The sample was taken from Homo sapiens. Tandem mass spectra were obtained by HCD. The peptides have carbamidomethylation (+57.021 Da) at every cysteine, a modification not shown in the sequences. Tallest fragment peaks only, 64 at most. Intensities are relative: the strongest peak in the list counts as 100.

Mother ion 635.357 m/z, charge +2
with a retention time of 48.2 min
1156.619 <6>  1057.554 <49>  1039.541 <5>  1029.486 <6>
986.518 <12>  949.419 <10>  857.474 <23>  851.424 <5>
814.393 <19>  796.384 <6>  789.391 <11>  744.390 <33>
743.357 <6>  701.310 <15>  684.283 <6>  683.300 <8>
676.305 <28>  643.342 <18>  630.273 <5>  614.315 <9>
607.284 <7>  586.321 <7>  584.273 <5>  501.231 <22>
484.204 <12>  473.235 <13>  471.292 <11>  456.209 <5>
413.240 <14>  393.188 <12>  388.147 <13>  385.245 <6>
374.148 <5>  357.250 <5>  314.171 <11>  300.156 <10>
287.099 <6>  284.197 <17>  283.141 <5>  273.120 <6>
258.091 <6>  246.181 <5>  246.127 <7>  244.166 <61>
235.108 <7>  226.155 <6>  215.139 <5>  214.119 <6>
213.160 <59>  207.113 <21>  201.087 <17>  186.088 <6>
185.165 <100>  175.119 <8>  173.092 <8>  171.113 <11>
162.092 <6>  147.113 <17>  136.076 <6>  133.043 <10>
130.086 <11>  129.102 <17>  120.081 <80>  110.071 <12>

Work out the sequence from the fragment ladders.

The precursor, m/z 635.357 with charge state 2+, has neutral mass 1268.699 Da.

Reading from the C-terminal end, the y series starts at water plus a proton (19.018):
y1 147.113: +128.095 = K
y2 244.166: +97.053 = P
y3 357.250: +113.084 = L/I
y4 471.292: +114.042 = N
y5 586.321: +115.029 = D
y6 643.342: +57.021 = G
y7 744.390: +101.048 = T
y8 857.474: +113.084 = L/I
y9 986.518: +129.044 = E
y10 1057.554: +71.036 = A
y11 1156.619: +99.065 = V
Last y ion to whole peptide (MH+): 113.09 = L/I

b series, read from the N-terminus, beginning at a proton (1.007):
b2 213.160: +212.153 = perhaps L/I + V (order unknown)
b3 284.197: +71.037 = A
b4 413.240: +129.043 = E

For the matched peptide, IVAELTGDNIPK, the calculated mass is 1268.698 Da. These steps cannot tell L from I.

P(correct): 0.99
Peak identities: 129.102 y1-H2O, 130.086 y1-NH3, 147.113 y1, 171.113 internal VA, 173.092 internal AE-CO, 185.165 a2, 201.087 internal AE, 213.160 b2, 215.139 internal LT, 226.155 y2-H2O, 244.166 y2, 284.197 b3, 287.099 internal GDN, 300.156 internal VAE, 314.171 internal AEL, 357.250 y3, 385.245 a4, 388.147 internal TGDN, 413.240 b4, 471.292 y4, 586.321 y5, 643.342 y6, 744.390 y7, 857.474 y8, 986.518 y9, 1039.541 y10-H2O, 1057.554 y10, 1156.619 y11